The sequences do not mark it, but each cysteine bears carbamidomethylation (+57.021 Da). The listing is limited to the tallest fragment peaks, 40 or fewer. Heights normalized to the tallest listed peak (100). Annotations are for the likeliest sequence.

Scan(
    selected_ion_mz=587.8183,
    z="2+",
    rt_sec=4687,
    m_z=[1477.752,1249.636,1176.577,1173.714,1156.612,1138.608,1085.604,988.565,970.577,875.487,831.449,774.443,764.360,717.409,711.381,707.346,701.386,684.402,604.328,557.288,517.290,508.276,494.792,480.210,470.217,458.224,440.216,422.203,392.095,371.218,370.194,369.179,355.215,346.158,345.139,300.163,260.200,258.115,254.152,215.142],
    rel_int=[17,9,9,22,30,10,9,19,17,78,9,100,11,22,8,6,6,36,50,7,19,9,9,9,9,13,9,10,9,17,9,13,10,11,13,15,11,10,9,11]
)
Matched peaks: 260.200 (y2) | 517.290 (y4) | 604.328 (y5) | 717.409 (y6) | 774.443 (y7) | 875.487 (y8) | 988.565 (y9) | 494.792 (y9++) | 458.224 (b5) | 1085.604 (y10-H2O) | 440.216 (b5-H2O) | 345.139 (int SEQ)
Putative peptide: ADLTGISEQIK (confidence 0.99)
Mods: none | Calculated monoisotopic mass: 1173.6241 Da | Explained intensity: 50% | Backbone bonds with an ion: 7 of 10 | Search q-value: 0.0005 | Taxon: Xenopus laevis

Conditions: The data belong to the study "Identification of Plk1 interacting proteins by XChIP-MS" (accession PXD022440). The sample was obtained from Xenopus laevis. Digestion of the proteins employed trypsin. MS/MS acquired on TripleTOF 4600.